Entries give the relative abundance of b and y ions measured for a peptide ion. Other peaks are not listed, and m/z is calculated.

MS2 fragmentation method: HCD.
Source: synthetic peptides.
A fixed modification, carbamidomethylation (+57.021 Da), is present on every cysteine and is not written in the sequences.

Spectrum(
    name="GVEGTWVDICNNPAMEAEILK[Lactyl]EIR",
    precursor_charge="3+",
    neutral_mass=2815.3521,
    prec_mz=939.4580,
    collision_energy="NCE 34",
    msms={
    157.097: (23.1, "b2"),
    175.119: (100.0, "y1"),
    286.140: (11.2, "b3"),
    288.203: (49.2, "y2"),
    343.161: (9.7, "b4"),
    417.246: (55.7, "y3"),
    444.209: (15.8, "b5"),
    617.362: (89.9, "y4"),
    729.357: (13.4, "b7"),
    730.446: (76.0, "y5"),
    736.395: (10.8, "y12++"),
    843.530: (55.7, "y6"),
    844.384: (12.7, "b8"),
    957.468: (11.2, "b9"),
    972.572: (75.1, "y7"),
    1043.609: (78.2, "y8"),
    1172.652: (83.2, "y9"),
    1303.693: (85.1, "y10"),
    1374.730: (15.6, "y11"),
    1471.782: (46.9, "y12")
}
)

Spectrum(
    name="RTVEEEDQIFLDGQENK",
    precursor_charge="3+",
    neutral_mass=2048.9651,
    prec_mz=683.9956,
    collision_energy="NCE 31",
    msms={
    131.081: (1.1, "y2++"),
    147.113: (100.0, "y1"),
    261.156: (32.4, "y2"),
    308.158: (2.1, "b5++"),
    357.224: (14.5, "b3"),
    390.198: (15.4, "y3"),
    402.198: (22.4, "y7++"),
    430.193: (30.2, "b7++"),
    486.267: (33.6, "b4"),
    494.223: (14.6, "b8++"),
    518.257: (2.8, "y4"),
    550.765: (14.0, "b9++"),
    575.278: (30.9, "y5"),
    596.304: (19.7, "y10++"),
    615.310: (11.6, "b5"),
    624.299: (2.4, "b10++"),
    690.305: (44.2, "y6"),
    738.354: (9.2, "b12++"),
    744.352: (51.9, "b6"),
    803.389: (54.5, "y7"),
    830.894: (4.7, "b14++"),
    847.381: (3.9, "y14++"),
    859.379: (52.4, "b7"),
    895.416: (7.6, "b15++"),
    950.458: (80.2, "y8"),
    987.438: (69.5, "b8"),
    1100.522: (19.8, "b9"),
    1247.590: (0.8, "b10")
}
)

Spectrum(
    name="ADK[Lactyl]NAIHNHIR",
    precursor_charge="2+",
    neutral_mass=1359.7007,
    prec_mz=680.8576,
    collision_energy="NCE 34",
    msms={
    175.119: (36.8, "y1"),
    288.203: (20.4, "y2"),
    338.686: (9.8, "y5++"),
    387.187: (29.3, "b3"),
    425.262: (18.6, "y3"),
    430.746: (5.7, "y7++"),
    487.768: (11.1, "y8++"),
    501.230: (13.8, "b4"),
    539.305: (50.1, "y4"),
    572.267: (35.2, "b5"),
    587.826: (29.8, "y9++"),
    645.339: (8.1, "y10++"),
    676.364: (100.0, "y5"),
    685.352: (5.1, "b6"),
    789.448: (45.2, "y6"),
    822.410: (13.0, "b7"),
    860.485: (41.7, "y7"),
    936.453: (6.8, "b8"),
    974.528: (54.5, "y8"),
    1073.512: (9.1, "b9")
}
)

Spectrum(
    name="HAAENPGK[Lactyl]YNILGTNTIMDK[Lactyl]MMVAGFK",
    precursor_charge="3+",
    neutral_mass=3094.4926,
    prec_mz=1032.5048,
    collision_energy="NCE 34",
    msms={
    147.113: (21.1, "y1"),
    205.095: (6.6, "b4++"),
    209.103: (39.2, "b2"),
    262.117: (3.7, "b5++"),
    280.140: (7.1, "b3"),
    294.181: (11.2, "y2"),
    351.203: (33.8, "y3"),
    409.183: (23.0, "b4"),
    422.240: (68.1, "y4"),
    439.212: (38.4, "b8++"),
    520.743: (12.1, "b9++"),
    521.308: (29.8, "y5"),
    523.226: (76.3, "b5"),
    549.770: (2.4, "y9++"),
    577.765: (15.5, "b10++"),
    620.279: (3.1, "b6"),
    634.307: (44.1, "b11++"),
    652.349: (32.9, "y6"),
    677.300: (26.8, "b7"),
    690.849: (4.6, "b12++"),
    783.389: (32.3, "y7"),
    877.416: (100.0, "b8"),
    877.429: (100.0, "b16++"),
    983.505: (30.3, "y8"),
    1040.480: (37.9, "b9"),
    1098.532: (37.6, "y9"),
    1154.522: (71.9, "b10"),
    1222.583: (12.0, "b21++"),
    1229.573: (77.9, "y10"),
    1267.607: (54.4, "b11"),
    1342.657: (30.1, "y11"),
    1380.691: (33.5, "b12"),
    1437.712: (10.4, "b13"),
    1443.704: (13.6, "y12"),
    1538.760: (4.7, "b14"),
    1658.795: (4.7, "y14"),
    1715.817: (20.4, "y15"),
    1828.901: (8.1, "y16")
}
)

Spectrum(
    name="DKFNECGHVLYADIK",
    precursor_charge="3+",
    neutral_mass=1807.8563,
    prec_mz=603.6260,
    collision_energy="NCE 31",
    msms={
    147.113: (85.7, "y1"),
    244.129: (26.8, "b2"),
    253.124: (2.0, "b4++"),
    260.197: (100.0, "y2"),
    305.166: (1.2, "y5++"),
    375.224: (13.3, "y3"),
    391.198: (19.1, "b3"),
    426.171: (3.7, "b7++"),
    446.261: (16.6, "y4"),
    479.771: (1.9, "y8++"),
    494.701: (24.5, "b8++"),
    505.241: (4.5, "b4"),
    544.235: (33.8, "b9++"),
    588.298: (6.8, "y10++"),
    600.777: (4.0, "b10++"),
    609.324: (18.5, "y5"),
    634.283: (3.4, "b5"),
    682.309: (1.9, "b11++"),
    709.840: (7.7, "y12++"),
    717.827: (4.1, "b12++"),
    722.408: (26.2, "y6"),
    775.341: (8.2, "b13++"),
    783.375: (19.1, "y13++"),
    794.314: (4.3, "b6"),
    821.477: (9.4, "y7"),
    831.883: (1.3, "b14++"),
    851.335: (1.8, "b7"),
    958.536: (2.9, "y8"),
    988.394: (7.3, "b8"),
    1015.557: (3.9, "y9"),
    1087.463: (4.5, "b9"),
    1175.588: (4.5, "y10"),
    1200.547: (1.3, "b10"),
    1363.610: (0.9, "b11")
}
)

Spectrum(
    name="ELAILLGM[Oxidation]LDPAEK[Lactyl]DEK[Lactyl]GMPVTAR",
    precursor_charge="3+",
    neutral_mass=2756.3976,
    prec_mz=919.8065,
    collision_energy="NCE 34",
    msms={
    175.119: (60.9, "y1"),
    243.134: (25.3, "b2"),
    246.156: (14.9, "y2"),
    314.171: (32.0, "b3"),
    347.204: (28.9, "y3"),
    427.255: (33.3, "b4"),
    540.339: (26.7, "b5"),
    543.325: (100.0, "y5"),
    674.365: (15.8, "y6"),
    710.445: (14.7, "b7"),
    731.387: (77.8, "y7"),
    849.437: (58.6, "b15++"),
    931.503: (33.4, "y8"),
    1042.527: (18.2, "b18++"),
    1060.546: (16.5, "y9"),
    1109.540: (15.3, "y19++"),
    1175.573: (22.3, "y10"),
    1672.821: (18.3, "y14")
}
)

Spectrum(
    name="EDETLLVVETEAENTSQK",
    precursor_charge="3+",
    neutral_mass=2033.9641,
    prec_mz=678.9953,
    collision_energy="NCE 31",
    msms={
    147.113: (44.3, "y1"),
    245.077: (15.5, "b2"),
    275.171: (8.9, "y2"),
    362.203: (32.9, "y3"),
    374.119: (5.4, "b3"),
    389.190: (4.9, "y7++"),
    463.251: (21.3, "y4"),
    475.167: (1.4, "b4"),
    504.236: (8.6, "y9++"),
    568.757: (1.6, "y10++"),
    577.294: (66.3, "y5"),
    588.251: (15.0, "b5"),
    701.335: (41.7, "b6"),
    706.337: (51.9, "y6"),
    777.374: (100.0, "y7"),
    800.404: (25.8, "b7"),
    831.433: (1.4, "y15++"),
    899.472: (6.0, "b8"),
    906.416: (36.0, "y8"),
    1007.464: (74.4, "y9"),
    1028.515: (6.2, "b9"),
    1136.507: (23.0, "y10"),
    1235.575: (15.4, "y11"),
    1334.643: (2.4, "y12")
}
)

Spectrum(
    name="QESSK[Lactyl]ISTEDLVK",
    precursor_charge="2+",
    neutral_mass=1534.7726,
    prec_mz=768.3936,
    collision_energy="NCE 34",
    msms={
    147.113: (100.0, "y1"),
    246.181: (26.2, "y2"),
    258.108: (14.6, "b2"),
    345.140: (5.7, "b3"),
    359.265: (14.4, "y3"),
    432.173: (6.3, "b4"),
    474.292: (13.3, "y4"),
    704.383: (15.7, "y6"),
    791.415: (98.6, "y7"),
    904.499: (48.8, "y8"),
    1104.615: (15.6, "y9"),
    1191.647: (10.4, "y10"),
    1278.679: (21.3, "y11")
}
)

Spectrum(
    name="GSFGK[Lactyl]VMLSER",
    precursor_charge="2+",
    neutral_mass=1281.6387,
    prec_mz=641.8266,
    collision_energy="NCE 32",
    msms={
    145.061: (7.0, "b2"),
    175.119: (91.2, "y1"),
    292.129: (12.7, "b3"),
    304.162: (14.6, "y2"),
    318.163: (1.0, "y5++"),
    349.151: (4.3, "b4"),
    391.194: (48.5, "y3"),
    467.755: (11.1, "y7++"),
    504.278: (35.1, "y4"),
    549.267: (28.1, "b5"),
    554.771: (2.8, "b10++"),
    635.318: (100.0, "y5"),
    648.335: (1.1, "b6"),
    734.387: (97.9, "y6"),
    892.460: (7.0, "b8"),
    934.503: (23.1, "y7"),
    979.492: (13.6, "b9"),
    991.524: (37.0, "y8"),
    1108.534: (2.2, "b10"),
    1138.593: (4.2, "y9")
}
)

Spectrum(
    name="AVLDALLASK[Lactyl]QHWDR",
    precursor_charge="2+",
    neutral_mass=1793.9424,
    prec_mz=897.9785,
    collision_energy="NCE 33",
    msms={
    171.113: (25.4, "b2"),
    175.119: (24.2, "y1"),
    284.197: (8.0, "b3"),
    290.146: (7.3, "y2"),
    399.224: (15.9, "b4"),
    470.261: (31.9, "b5"),
    476.225: (14.1, "y3"),
    550.268: (2.4, "y8++"),
    583.345: (20.0, "b6"),
    606.810: (6.4, "y9++"),
    613.284: (19.4, "y4"),
    663.352: (4.1, "y10++"),
    696.429: (3.8, "b7"),
    698.870: (9.0, "y11++"),
    741.343: (12.2, "y5"),
    756.384: (7.1, "y12++"),
    767.466: (2.1, "b8"),
    812.926: (6.4, "y13++"),
    941.459: (15.6, "y6"),
    1028.491: (58.5, "y7"),
    1099.528: (100.0, "y8"),
    1212.612: (77.6, "y9"),
    1325.696: (32.4, "y10"),
    1396.733: (13.7, "y11"),
    1511.760: (21.4, "y12"),
    1624.844: (7.7, "y13")
}
)